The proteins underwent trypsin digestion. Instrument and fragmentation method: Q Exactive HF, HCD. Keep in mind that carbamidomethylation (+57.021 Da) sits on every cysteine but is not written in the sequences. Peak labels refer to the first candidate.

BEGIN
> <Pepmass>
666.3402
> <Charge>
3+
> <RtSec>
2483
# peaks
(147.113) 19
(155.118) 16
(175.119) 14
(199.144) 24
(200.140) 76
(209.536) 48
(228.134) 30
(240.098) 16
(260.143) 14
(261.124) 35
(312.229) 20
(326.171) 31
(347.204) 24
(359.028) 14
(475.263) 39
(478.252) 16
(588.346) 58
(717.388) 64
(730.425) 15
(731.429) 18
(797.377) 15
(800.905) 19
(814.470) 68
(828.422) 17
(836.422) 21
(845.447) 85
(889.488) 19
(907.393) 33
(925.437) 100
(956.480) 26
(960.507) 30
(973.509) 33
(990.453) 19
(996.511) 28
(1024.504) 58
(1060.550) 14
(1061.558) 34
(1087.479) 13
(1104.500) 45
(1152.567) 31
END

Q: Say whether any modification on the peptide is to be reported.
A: Yes, it has cyclisation to pyroglutamate on the N-terminus.

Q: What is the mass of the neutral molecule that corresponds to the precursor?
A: Taking the proton mass 1.00728 off the m/z and then multiplying by 3 gives 1995.999 Da.

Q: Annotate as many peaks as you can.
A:
175.119  y1
347.204  y3
475.263  y4
588.346  y5
717.388  y6
845.447  y7
973.509  y8
800.905  y13^2+
836.422  y14^2+
326.171  b3
797.377  b7
925.437  b8
1024.504  b9
1152.567  b10
828.422  y7-NH3
956.480  y8-NH3
478.252  y8-H2O^2+
996.511  a9
200.140  int QV-CO
228.134  int QV

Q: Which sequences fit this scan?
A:
1. (-17.03)-QLTAERDQVQQELQTAR: 99%

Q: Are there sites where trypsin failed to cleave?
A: 1, C-terminal to R6.